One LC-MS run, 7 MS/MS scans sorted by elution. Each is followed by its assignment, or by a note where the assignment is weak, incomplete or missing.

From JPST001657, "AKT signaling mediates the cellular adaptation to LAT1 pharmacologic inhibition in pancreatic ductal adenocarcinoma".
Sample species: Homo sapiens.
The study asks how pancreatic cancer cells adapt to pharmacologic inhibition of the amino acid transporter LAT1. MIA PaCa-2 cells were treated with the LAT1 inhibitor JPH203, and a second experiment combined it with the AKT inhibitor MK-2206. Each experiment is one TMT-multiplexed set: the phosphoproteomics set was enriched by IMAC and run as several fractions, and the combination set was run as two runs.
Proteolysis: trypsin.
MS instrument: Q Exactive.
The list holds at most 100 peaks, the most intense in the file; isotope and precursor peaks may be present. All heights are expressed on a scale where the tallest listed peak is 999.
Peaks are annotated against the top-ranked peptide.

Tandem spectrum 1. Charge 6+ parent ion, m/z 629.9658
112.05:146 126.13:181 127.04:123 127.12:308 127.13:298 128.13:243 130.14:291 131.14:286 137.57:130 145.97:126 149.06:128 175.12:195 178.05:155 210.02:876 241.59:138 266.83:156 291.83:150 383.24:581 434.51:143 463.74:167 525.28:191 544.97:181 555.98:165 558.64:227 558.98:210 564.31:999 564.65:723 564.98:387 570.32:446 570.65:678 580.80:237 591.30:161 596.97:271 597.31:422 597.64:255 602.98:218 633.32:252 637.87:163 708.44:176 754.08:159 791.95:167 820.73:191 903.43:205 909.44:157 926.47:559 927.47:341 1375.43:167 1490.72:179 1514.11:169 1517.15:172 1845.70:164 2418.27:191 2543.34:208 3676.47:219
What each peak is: -
Match: unknown

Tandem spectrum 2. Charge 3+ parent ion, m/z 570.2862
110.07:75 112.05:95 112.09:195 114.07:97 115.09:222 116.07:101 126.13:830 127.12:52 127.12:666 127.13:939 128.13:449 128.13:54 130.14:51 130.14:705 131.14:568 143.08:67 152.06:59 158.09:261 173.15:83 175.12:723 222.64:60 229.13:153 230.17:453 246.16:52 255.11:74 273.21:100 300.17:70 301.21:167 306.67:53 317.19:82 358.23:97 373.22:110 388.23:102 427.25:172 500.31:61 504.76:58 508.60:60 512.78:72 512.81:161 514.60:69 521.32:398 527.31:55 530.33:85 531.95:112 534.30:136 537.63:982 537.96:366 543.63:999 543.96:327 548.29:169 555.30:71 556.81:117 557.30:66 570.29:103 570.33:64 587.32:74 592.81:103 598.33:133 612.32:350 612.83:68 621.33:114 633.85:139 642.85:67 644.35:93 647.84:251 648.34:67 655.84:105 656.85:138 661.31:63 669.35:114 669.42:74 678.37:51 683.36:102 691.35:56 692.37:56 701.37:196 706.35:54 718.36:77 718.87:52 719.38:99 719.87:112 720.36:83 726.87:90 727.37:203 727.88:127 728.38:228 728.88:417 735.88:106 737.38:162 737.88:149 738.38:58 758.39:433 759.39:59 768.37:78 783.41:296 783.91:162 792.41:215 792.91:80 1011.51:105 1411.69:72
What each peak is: 127.13 is tag reporter; 126.13 is tag reporter; 175.12 is y1; 130.14 is tag reporter; 127.12 is tag reporter; 131.14 is tag reporter; 128.13 is tag reporter; 158.09 is y1-17; 112.09 is imm R-17; 229.13 is y2-17; 1011.51 is y11-18; 570.29 is prec^3; 644.35 is y7; 317.19 is y3; 587.32 is y6; 300.17 is y3-17; 128.13 is tag reporter; 246.16 is y2; 127.12 is tag reporter; 130.14 is tag reporter
Match: [Acetyl]-ASPEPRRGGDGAAQAAR
Probability correct: 0.65
Not ruled out: none close

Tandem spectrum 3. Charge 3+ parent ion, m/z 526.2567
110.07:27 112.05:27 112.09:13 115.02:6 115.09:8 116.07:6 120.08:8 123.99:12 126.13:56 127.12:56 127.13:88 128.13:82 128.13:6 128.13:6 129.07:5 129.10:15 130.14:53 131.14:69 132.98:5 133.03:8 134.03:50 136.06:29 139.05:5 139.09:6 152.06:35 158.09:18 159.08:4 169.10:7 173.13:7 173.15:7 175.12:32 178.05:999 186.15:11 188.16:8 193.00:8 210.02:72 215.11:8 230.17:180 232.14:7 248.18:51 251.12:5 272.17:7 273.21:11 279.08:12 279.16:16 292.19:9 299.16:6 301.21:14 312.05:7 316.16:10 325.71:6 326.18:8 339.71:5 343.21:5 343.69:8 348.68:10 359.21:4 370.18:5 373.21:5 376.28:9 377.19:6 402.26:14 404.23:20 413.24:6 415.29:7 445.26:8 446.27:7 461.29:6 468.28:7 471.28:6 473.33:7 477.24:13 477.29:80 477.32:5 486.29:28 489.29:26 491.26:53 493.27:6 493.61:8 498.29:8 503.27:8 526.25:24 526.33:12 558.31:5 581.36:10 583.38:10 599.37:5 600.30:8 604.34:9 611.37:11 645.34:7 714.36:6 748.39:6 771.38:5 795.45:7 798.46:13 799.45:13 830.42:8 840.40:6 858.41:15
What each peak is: 230.17 is whole tag; 127.13 is tag reporter; 128.13 is tag reporter; 131.14 is tag reporter; 126.13 is tag reporter; 127.12 is tag reporter; 130.14 is tag reporter; 175.12 is y1; 486.29 is b2; 526.25 is prec^3; 158.09 is y1-17; 112.09 is imm R-17; 799.45 is b5; 581.36 is b3-18; 468.28 is b2-18; 128.13 is tag reporter; 128.13 is tag reporter; 599.37 is b3
Match: [TMT6plex]-QQLEAVSY[Phospho]SSR
Probability correct: 0.20
Not ruled out: [TMT6plex]-QQLEAVS[Phospho]YSSR, 0.10; [TMT6plex]-QQLEAVSYS[Phospho]SR, 0.05; [TMT6plex]-QQLEAVSYSS[Phospho]R, 0.05
The site of the modification is ambiguous.

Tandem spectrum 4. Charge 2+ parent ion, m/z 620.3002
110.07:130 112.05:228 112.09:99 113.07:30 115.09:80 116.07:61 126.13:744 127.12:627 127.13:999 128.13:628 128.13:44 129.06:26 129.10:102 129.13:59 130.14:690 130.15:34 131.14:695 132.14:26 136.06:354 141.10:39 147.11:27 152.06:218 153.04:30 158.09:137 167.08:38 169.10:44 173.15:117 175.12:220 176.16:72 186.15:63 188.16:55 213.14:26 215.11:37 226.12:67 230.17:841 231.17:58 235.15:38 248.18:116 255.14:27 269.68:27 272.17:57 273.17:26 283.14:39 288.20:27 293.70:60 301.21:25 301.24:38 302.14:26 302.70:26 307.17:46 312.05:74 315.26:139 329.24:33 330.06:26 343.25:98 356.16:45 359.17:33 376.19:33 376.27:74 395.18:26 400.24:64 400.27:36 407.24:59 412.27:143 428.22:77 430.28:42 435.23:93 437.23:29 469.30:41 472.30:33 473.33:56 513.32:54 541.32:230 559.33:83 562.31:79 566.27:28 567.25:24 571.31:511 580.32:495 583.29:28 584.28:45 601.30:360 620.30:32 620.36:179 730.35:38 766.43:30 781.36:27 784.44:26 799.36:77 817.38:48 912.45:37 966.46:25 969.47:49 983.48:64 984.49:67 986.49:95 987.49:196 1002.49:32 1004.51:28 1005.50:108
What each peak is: 127.13 is tag reporter; 230.17 is whole tag; 126.13 is tag reporter; 131.14 is tag reporter; 130.14 is tag reporter; 128.13 is tag reporter; 127.12 is tag reporter; 571.31 is prec-98^2; 601.30 is y6; 541.32 is b3-98; 175.12 is y1; 412.27 is b2-98; 315.26 is a1; 158.09 is y1-17; 112.09 is imm R-17; 343.25 is b1; 799.36 is y8-98; 129.13 is tag reporter; 231.17 is whole tag+i; 584.28 is y6-17; 128.13 is tag reporter; 283.14 is internal PQG; 730.35 is y7; 215.11 is y2-17; 130.15 is tag reporter; 359.17 is y4-17; 376.19 is y4; 620.30 is prec^2; 766.43 is b5-98; 583.29 is y6-18; 132.14 is tag reporter+i; 302.14 is y3-17
Match: [TMT6plex]-LS[Phospho]EPQGSGR
Probability correct: 0.95
Not ruled out: none close
Mods: a TMT 6/10/11-plex tag on the N-terminus and phosphorylation on S2
Error: -0.1 ppm
Share of listed intensity explained: 62%

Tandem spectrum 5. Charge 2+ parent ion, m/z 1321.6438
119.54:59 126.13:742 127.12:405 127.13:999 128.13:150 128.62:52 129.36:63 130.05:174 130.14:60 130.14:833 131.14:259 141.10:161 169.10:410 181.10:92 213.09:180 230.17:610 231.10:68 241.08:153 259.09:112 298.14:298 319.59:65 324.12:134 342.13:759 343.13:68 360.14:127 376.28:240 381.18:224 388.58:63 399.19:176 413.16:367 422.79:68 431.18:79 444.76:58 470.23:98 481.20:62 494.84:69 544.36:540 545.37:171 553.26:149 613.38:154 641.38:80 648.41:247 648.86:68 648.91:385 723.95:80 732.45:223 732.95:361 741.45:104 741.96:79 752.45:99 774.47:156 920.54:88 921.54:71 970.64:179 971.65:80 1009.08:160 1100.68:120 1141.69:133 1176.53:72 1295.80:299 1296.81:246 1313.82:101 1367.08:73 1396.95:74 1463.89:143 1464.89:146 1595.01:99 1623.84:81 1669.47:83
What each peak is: 127.13 is tag reporter; 130.14 is tag reporter; 342.13 is b3-18; 126.13 is tag reporter; 230.17 is whole tag; 544.36 is y3; 127.12 is tag reporter; 413.16 is b4-18; 732.95 is y10-98^2+i; 1295.80 is y8-98; 298.14 is internal PAE; 131.14 is tag reporter; 1296.81 is y8-98+i; 376.28 is y1; 732.45 is y10-98^2; 970.64 is y5-98; 399.19 is internal ETAP; 545.37 is y3+i; 613.38 is y4-98; 241.08 is b2-18; 128.13 is tag reporter; 1464.89 is y10-98+i; 1463.89 is y10-98; 360.14 is b3; 259.09 is b2; 470.23 is internal PAETA; 971.65 is y5-98+i; 431.18 is b4; 343.13 is b3-18+i; 231.10 is a2; 130.14 is tag reporter
Match: [Acetyl]-SETAPAETAT[Phospho]PAPVEK[TMT6plex]S[Phospho]PAK[TMT6plex]
Probability correct: 0.65
Not ruled out: [Acetyl]-SETAPAET[Phospho]ATPAPVEK[TMT6plex]S[Phospho]PAK[TMT6plex], 0.25
The site of the modification is ambiguous.

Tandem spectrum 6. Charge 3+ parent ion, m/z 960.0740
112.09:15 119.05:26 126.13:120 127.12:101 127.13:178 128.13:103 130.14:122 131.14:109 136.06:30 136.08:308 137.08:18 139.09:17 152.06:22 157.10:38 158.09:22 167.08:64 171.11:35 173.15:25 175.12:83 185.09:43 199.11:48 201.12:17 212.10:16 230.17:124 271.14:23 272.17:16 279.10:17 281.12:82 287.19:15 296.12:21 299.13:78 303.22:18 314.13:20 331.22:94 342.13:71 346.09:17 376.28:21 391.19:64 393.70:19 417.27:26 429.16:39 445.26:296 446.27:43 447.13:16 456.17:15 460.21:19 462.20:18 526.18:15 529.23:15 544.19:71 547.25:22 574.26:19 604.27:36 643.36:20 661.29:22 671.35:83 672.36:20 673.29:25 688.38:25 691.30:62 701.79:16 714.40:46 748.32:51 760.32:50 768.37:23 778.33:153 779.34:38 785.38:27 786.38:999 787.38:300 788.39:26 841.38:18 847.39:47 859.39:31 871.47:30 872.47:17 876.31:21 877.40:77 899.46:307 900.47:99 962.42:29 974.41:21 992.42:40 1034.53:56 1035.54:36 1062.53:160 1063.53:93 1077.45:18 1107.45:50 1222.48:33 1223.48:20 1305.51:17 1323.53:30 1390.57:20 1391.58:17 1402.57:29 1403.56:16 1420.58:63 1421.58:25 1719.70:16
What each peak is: 786.38 is b5; 136.08 is imm Y; 899.46 is b6; 787.38 is b5+i; 445.26 is b2; 127.13 is tag reporter; 1062.53 is b7; 778.33 is y8-98; 230.17 is whole tag; 130.14 is tag reporter; 126.13 is tag reporter; 131.14 is tag reporter; 128.13 is tag reporter; 127.12 is tag reporter; 900.47 is b6+i; 331.22 is b1; 1063.53 is b7+i; 671.35 is b4; 175.12 is y1; 281.12 is internal PSN-18; 299.13 is internal PSN; 877.40 is y9-98; 342.13 is internal PED; 544.19 is internal PTDDD; 167.08 is internal PS-18; 391.19 is y3; 1420.58 is y14-98; 691.30 is y7-98; 1034.53 is a7; 1107.45 is y11-98; 199.11 is internal PT; 446.27 is b2+i; 185.09 is internal PS; 992.42 is y10-98; 429.16 is internal PTDD; 779.34 is y8-98+i; 157.10 is internal PS-28; 604.27 is y6-98; 1035.54 is a7+i; 171.11 is internal PT-28; 1222.48 is y12-98; 871.47 is a6; 1323.53 is y13-98; 417.27 is a2; 788.39 is b5+2i; 1421.58 is y14-98+i; 768.37 is b5-18; 158.09 is y1-17; 547.25 is y5-98; 876.31 is y8; 296.12 is internal PTD-18; 1223.48 is y12-98+i; 643.36 is a4; 314.13 is internal PTD; 672.36 is b4+i; 460.21 is y4-98; 462.20 is internal YPSN; 303.22 is a1; 137.08 is imm Y+i; 346.09 is internal DDD; 872.47 is a6+i; 447.13 is internal TDDD; 212.10 is internal NP; 456.17 is internal NPED; 112.09 is imm R-17
Match: [TMT6plex]-TNPEDIYPSNPTDDDVSSGSS[Phospho]SER
Probability correct: 0.75
Not ruled out: [TMT6plex]-TNPEDIYPSNPTDDDVSSGS[Phospho]SSER, 0.20
The site of the modification is ambiguous.

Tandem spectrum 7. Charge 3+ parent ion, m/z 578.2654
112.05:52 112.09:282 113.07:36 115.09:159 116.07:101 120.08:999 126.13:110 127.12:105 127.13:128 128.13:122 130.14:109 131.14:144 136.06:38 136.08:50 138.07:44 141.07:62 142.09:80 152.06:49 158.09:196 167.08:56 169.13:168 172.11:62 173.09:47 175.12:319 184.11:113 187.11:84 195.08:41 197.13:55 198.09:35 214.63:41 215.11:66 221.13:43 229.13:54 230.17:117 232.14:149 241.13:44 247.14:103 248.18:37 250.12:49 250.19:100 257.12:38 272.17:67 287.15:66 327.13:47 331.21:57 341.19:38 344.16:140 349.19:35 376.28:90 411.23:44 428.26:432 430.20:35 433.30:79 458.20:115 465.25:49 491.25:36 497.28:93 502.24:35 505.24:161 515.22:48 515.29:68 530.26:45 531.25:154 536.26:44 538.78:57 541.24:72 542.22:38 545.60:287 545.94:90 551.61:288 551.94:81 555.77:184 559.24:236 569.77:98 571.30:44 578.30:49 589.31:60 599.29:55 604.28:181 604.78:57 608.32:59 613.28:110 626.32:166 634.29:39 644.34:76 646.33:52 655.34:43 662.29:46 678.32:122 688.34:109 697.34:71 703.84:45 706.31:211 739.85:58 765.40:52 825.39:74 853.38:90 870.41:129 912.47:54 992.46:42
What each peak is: -
Match: no reliable match